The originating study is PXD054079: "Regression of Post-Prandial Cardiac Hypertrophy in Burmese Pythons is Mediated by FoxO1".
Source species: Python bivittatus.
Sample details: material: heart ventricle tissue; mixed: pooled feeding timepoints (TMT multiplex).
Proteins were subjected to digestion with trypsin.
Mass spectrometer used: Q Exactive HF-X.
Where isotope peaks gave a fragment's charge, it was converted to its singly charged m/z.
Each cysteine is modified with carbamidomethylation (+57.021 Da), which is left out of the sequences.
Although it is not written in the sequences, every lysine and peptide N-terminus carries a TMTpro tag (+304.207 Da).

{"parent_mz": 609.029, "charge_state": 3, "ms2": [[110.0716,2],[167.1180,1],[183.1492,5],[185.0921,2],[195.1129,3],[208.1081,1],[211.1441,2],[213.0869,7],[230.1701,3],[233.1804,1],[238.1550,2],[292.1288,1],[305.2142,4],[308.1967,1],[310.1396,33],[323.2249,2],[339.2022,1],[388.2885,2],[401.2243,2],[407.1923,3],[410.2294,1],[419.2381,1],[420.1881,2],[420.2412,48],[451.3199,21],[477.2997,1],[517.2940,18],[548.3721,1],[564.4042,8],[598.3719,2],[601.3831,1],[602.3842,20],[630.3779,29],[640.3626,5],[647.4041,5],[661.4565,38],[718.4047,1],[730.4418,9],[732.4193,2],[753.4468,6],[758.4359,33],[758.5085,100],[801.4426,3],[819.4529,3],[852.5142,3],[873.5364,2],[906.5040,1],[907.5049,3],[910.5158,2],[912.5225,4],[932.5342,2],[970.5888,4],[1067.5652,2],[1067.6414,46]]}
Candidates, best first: {"DPIQPPDPPIK": "high, 99%"}
Modifications: only the fixed ones
Calculated monoisotopic mass: 1824.0642 Da
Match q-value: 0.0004
Protein: Titin (TTN, A0A9F5I8Y1)
Residues: 15302-15312
Protein's organism: Python bivittatus
Measured neutral mass: 1824.065 Da
Peak annotations:
* 451.3199 = y1
* 564.4042 = y2
* 661.4565 = y3
* 758.5085 = y4
* 873.5364 = y5
* 970.5888 = y6
* 1067.6414 = y7
* 420.2412 = b1
* 517.2940 = b2
* 630.3779 = b3
* 758.4359 = b4
* 1067.5652 = b7
* 602.3842 = a3
* 730.4418 = a4
* 167.1180 = PP-CO internal
* 183.1492 = PI-CO internal
* 185.0921 = PD-CO internal
* 195.1129 = PP internal
* 211.1441 = PI internal
* 213.0869 = PD internal
* 308.1967 = PPI internal
* 310.1396 = PPD internal
* 339.2022 = PIQ internal
* 407.1923 = PPDP internal
* 305.2142 = cleaved tag